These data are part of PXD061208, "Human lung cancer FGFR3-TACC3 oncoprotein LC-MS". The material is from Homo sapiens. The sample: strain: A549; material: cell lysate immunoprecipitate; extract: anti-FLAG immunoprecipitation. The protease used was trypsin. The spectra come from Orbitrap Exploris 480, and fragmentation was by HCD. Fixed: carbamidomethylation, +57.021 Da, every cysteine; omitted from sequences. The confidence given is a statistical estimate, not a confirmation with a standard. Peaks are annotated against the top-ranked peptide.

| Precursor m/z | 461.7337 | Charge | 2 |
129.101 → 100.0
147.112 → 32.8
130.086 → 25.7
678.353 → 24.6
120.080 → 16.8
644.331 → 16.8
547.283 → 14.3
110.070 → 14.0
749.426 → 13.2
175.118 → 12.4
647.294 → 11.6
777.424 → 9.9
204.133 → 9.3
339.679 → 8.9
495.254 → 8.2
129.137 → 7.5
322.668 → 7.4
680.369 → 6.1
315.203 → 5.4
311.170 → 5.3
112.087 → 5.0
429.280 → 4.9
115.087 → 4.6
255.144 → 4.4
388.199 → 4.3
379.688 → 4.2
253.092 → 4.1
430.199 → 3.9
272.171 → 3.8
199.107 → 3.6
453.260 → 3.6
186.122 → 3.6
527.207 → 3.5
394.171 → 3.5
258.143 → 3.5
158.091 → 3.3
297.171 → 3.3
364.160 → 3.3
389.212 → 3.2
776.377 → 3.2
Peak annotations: 147.112 (y1 +K), 389.212 (y3 +NQ), 647.294 (y5 +EE), 129.101 (y1-H2O), 130.086 (y1-NH3), 258.143 (y2-NH3), 120.080 (F immonium)
Match: KFEENQK
Chance of being right: 70%
Not ruled out: other (30%)
Neutral mass: 921.453 Da